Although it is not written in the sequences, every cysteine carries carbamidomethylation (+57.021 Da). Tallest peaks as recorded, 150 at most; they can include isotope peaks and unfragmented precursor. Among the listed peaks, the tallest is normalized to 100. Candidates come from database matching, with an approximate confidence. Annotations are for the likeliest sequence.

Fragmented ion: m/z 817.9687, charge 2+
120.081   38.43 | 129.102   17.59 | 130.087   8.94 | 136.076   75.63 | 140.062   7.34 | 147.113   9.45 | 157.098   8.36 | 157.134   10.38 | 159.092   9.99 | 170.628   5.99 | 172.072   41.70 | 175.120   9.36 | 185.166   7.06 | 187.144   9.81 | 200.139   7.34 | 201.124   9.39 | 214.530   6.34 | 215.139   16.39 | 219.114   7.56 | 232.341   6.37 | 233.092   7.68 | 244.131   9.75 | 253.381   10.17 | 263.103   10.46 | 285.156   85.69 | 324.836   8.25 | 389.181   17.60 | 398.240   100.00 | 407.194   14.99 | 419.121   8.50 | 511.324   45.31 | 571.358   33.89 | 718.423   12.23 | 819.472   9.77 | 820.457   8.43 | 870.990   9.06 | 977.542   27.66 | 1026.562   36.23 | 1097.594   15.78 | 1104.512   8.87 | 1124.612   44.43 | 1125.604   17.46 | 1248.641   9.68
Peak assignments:
* 175.120 = y1 +R
* 571.358 = y5
* 718.423 = y6 +F
* 977.542 = y9 +SAT
* 1124.612 = y10 +F
* 172.072 = b1 +(carb)-Q
* 285.156 = b2 +I
* 398.240 = b3 +L
* 511.324 = b4 +L
* 201.124 = internal IS
* 407.194 = internal FSAT
* 120.081 = imm. F
Best match: (carb)-QILLFSATFPISVR
Estimated probability: 90%
Modifications: carbamylation on the N-terminus; Monoisotopic mass: 1633.9192 Da; Bond coverage: 8 of 13; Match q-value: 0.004; Protein match: RNA helicase (NEMVEDRAFT_v1g167719, A7S8H2); Protein positions: 222-235

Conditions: Organism: Nematostella vectensis. Cleavage enzyme: trypsin. The peptides were measured on Q Exactive. Where isotope peaks gave a fragment's charge, it was converted to its singly charged m/z.